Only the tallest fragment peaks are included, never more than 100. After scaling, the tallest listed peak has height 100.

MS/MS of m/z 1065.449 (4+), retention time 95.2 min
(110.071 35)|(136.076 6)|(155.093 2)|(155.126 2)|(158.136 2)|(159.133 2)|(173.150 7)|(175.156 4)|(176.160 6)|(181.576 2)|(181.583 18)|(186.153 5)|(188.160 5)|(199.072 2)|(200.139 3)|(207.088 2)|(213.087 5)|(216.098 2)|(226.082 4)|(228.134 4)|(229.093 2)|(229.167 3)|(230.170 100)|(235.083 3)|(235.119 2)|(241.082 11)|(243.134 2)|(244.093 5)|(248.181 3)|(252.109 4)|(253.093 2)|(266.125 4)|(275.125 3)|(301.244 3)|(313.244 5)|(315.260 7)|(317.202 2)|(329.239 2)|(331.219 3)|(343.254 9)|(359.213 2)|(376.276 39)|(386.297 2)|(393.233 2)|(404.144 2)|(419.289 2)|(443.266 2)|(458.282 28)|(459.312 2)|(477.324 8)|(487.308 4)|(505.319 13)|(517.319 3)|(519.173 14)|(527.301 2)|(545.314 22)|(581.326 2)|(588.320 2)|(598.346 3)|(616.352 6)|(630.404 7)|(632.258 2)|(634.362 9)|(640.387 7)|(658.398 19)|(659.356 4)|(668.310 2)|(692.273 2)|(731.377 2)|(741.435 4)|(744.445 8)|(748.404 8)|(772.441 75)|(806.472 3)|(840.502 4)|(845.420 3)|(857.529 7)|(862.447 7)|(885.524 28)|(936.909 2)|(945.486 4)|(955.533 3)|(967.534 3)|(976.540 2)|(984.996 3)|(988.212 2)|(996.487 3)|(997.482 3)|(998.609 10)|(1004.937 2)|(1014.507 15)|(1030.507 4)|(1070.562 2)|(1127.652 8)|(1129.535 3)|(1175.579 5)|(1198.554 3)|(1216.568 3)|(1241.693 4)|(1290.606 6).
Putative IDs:
1. [TMT6plex]-IDSLNILENEGNENHHQTNNNHS[Phospho]DS[Phospho]T[Phospho]NNEEK[TMT6plex]	low, 45%
2. [TMT6plex]-IDSLNILENEGNENHHQT[Phospho]NNNHS[Phospho]DST[Phospho]NNEEK[TMT6plex]	very low, 20%
3. [TMT6plex]-IDSLNILENEGNENHHQT[Phospho]NNNHSDS[Phospho]T[Phospho]NNEEK[TMT6plex]	very low, 15%
4. [TMT6plex]-IDSLNILENEGNENHHQT[Phospho]NNNHS[Phospho]DS[Phospho]TNNEEK[TMT6plex]	very low, 5%
Source protein: ubiquitinyl hydrolase 1 (PF3D7_1111900, Q8IIP4); Protein positions: 54-84; Taxon: Plasmodium falciparum
Annotation, taking the likeliest candidate: 110.07 immonium H, 200.14 int. LN-CO, 216.10 int. TN, 226.08 int. EN-H2O, 228.13 int. LN, 229.09 int. NN, 230.17 cleaved tag, 243.13 int. LE, 244.09 int. EN, 252.11 int. NH, 266.13 int. HQ, 275.13 int. HH, 315.26 a1, 343.25 b1, 376.28 y1, 458.28 b2, 487.31 y2-H2O, 505.32 y2, 517.32 a3, 527.30 b3-H2O, 545.31 b3, 616.35 y3-H2O, 630.40 a4, 634.36 y3, 640.39 b4-H2O, 658.40 b4, 731.38 y4-NH3, 744.45 a5, 748.40 y4, 772.44 b5, 845.42 y5-NH3, 857.53 a6, 862.45 y5, 885.52 b6, 945.49 y6-H3PO4, 998.61 b7, 1127.65 b8, 1241.69 b9

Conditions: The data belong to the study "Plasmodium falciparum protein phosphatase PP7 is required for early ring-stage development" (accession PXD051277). Derived from Plasmodium falciparum 3D7. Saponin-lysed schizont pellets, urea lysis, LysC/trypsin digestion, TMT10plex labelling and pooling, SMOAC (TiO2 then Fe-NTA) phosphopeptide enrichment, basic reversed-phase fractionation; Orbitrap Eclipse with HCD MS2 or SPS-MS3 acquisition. Recorded for this sample: strain: 3D7 DiCre PP7-HA:loxP; material: schizonts (saponin-lysed parasite pellet); medium: RPMI 1640 with Albumax II in human erythrocytes; extract: SMOAC phosphopeptide enrichment, basic reversed-phase fractionation; tmt channels: vehicle (DMSO) vs rapamycin-induced PP7 disruption, 5 each; fraction: fraction 4. Proteins were cut into peptides with trypsin. Data were collected with HCD fragmentation on Orbitrap Eclipse.